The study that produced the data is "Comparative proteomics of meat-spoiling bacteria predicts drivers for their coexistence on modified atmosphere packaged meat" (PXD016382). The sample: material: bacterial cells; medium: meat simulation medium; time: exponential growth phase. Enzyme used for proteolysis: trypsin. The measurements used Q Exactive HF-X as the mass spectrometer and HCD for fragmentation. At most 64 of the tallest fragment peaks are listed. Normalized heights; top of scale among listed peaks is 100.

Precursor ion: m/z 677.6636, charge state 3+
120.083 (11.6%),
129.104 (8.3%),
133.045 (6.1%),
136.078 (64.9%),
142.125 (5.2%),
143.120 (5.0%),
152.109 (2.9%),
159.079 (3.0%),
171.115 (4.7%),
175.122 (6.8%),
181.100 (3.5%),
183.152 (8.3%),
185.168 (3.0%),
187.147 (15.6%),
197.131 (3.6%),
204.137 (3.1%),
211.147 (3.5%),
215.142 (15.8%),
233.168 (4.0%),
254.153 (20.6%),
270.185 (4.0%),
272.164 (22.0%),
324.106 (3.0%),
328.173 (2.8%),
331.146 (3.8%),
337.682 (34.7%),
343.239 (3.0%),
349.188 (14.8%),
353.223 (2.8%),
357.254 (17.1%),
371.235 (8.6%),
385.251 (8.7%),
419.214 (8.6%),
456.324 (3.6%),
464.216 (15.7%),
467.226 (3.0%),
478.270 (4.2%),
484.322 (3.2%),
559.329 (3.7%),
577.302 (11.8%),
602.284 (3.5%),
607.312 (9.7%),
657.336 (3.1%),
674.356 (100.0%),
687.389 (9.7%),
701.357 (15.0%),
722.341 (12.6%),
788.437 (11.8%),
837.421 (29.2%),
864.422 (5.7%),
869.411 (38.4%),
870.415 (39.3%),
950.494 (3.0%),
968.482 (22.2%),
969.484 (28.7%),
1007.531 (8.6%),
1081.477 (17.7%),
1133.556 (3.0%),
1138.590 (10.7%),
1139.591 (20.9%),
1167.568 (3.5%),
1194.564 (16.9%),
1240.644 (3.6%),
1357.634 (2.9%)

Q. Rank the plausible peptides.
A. KMNPMVYC(cam)GLYPIDSSR, very strong, 99%

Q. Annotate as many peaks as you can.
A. y1 = 175.122; y3 = 349.188; y4 = 464.216; y5 = 577.302; y6 = 674.356; y6²⁺ = 337.682; y7 = 837.421; y7²⁺ = 419.214; y9 = 1007.531; y10 = 1167.568; b5 = 602.284; b6 = 701.357; b7 = 864.422; b9 = 1081.477; b10 = 1194.564; b11 = 1357.634; y6-NH3 = 657.336; GL-CO internal = 143.120; GL internal = 171.115; PI-CO internal = 183.152; PI internal = 211.147; YC(cam) internal = 324.106; PMV internal = 328.173; C(cam)GL internal = 331.146; immonium C(cam) = 133.045; immonium Y = 136.078
Another precursor seems to contribute: LTGLVFDETTTR/2 at m/z 676.87, with b2 = 215.142; b3 = 272.164; b4 = 385.251; y4 = 478.270; b5 = 484.322; y5 = 607.312; y6 = 722.341; y7 = 869.411; y8 = 968.482; y10 = 1138.590